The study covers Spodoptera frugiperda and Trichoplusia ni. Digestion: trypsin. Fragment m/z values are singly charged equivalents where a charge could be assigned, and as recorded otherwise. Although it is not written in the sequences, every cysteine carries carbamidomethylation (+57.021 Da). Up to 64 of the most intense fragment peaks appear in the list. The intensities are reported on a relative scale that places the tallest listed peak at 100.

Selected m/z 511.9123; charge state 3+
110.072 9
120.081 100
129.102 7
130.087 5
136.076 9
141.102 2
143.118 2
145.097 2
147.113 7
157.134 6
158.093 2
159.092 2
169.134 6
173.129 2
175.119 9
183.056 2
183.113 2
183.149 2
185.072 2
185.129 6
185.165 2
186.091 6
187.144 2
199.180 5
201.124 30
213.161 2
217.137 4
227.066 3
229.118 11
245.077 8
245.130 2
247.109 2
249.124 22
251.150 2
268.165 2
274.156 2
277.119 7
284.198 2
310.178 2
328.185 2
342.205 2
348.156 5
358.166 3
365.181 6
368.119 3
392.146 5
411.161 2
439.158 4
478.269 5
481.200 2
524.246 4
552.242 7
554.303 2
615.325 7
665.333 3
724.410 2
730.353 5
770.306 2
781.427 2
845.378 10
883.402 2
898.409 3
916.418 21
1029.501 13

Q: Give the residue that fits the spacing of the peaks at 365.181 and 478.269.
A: The peaks are 113.088 apart, matching leucine or isoleucine (L/I) with residue mass 113.084.

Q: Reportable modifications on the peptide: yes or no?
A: Yes. Modification(s): dioxidation on W11.

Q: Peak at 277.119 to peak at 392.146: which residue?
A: Observed difference: 115.027. Matching residue: aspartate (D). Residue mass: 115.027.

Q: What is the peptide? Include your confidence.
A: FEDILADDHLW[Dioxidation]K (0.90)

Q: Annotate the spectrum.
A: imm F at 120.081; int DI-CO at 201.124; a2 at 249.124; y7 at 916.418; y8 at 1029.501; int DI at 229.118; y6 at 845.378; imm H at 110.072; int ED at 245.077; b2 at 277.119; y1-H2O at 129.102; y1 at 147.113; y4 at 615.325; y2 at 365.181; int LA at 185.129; int LA-CO at 157.134; b3 at 392.146; y5 at 730.353; y1-NH3 at 130.087; y3 at 478.269; y2-NH3 at 348.156; int ADDH at 439.158; int DDH at 368.119; y7-H2O at 898.409; int ED-H2O at 227.066; int HL at 251.150; imm W at 159.092; int DIL at 342.205

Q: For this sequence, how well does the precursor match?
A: The m/z calculates to 511.9122, so the error is +0.2 ppm.

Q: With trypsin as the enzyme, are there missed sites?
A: It has none.

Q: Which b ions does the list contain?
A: b2 and b3.